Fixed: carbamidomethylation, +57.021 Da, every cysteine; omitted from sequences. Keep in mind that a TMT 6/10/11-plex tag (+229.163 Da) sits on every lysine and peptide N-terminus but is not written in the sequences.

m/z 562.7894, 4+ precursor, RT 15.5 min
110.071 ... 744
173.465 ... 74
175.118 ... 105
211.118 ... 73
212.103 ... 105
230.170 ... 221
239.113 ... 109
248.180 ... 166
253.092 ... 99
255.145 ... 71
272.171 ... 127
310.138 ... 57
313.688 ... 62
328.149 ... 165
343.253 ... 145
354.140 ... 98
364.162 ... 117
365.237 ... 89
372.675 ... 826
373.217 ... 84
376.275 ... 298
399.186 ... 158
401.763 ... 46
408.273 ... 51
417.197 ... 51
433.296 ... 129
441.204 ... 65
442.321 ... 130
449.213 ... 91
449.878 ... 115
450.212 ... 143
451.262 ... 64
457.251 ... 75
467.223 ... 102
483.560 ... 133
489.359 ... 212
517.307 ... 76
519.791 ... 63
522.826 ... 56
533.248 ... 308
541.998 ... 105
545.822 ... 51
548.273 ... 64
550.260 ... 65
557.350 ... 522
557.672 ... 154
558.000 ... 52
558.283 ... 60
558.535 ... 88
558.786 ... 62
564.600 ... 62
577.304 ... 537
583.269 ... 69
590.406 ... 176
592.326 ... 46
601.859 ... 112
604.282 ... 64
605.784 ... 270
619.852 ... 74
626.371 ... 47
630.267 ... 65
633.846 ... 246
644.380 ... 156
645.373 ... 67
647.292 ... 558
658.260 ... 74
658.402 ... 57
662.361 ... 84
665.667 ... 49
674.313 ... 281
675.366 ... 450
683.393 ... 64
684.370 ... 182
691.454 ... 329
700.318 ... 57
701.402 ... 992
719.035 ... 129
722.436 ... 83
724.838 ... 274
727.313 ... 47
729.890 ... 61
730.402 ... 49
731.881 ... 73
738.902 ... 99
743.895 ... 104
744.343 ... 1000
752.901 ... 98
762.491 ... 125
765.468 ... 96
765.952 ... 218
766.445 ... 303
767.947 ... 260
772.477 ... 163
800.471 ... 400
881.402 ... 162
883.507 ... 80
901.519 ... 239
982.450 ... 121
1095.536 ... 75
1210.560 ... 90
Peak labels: [(175.118, "y1"), (272.171, "y2"), (373.217, "y3"), (533.248, "y4"), (647.292, "y5"), (744.343, "y6"), (372.675, "y6++"), (881.402, "y7"), (441.204, "y7++"), (982.450, "y8"), (1095.536, "y9"), (548.273, "y9++"), (1210.560, "y10"), (605.784, "y10++"), (674.313, "y11++"), (449.878, "y11+++"), (724.838, "y12++"), (483.560, "y12+++"), (564.600, "y15+++"), (343.253, "b1"), (442.321, "b2"), (557.350, "b3"), (644.380, "b4"), (701.402, "b5"), (800.471, "b6"), (901.519, "b7"), (519.791, "b8++"), (577.304, "b9++"), (633.846, "b10++"), (684.370, "b11++"), (752.901, "b12++"), (255.145, "y2-NH3"), (630.267, "y5-NH3"), (727.313, "y6-NH3"), (364.162, "y6-NH3++"), (626.371, "b4-H2O"), (683.393, "b5-H2O"), (883.507, "b7-H2O"), (675.366, "b11-H2O++"), (743.895, "b12-H2O++"), (772.477, "a6"), (558.283, "p-H2O++++"), (558.535, "p-NH3++++"), (211.118, "internal TH-CO"), (212.103, "internal PN"), (239.113, "internal TH"), (253.092, "internal HD"), (354.140, "internal THD"), (467.223, "internal THDL"), (110.071, "H immonium"), (230.170, "whole tag"), (450.212, "y11+++ isotope"), (558.786, "p-NH3++++ isotope")]
Proposed peptide: IVDSGVTHDLTHPNCTPR [confident]
Mods: only the fixed ones
Calculated mass: 2247.1269 Da
Precursor error: +0.7 ppm
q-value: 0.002
Protein: phosphoserine phosphatase (CTHT_0012220, G0S137)
Residues: 76-93
Residues whose order the peaks leave open: none

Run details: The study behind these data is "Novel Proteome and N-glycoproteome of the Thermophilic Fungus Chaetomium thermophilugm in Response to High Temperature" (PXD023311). The sample was prepared from Thermochaetoides thermophila. Experimental condition: strain: CGMCC 3.17990; material: mycelium; medium: CCM medium; time: 3 days growth; temperature: 30, 50 and 55 °C mixed in one TMT set; fraction: 17. Protease used: trypsin. The instrument was Q Exactive Plus, and the fragmentation method was HCD.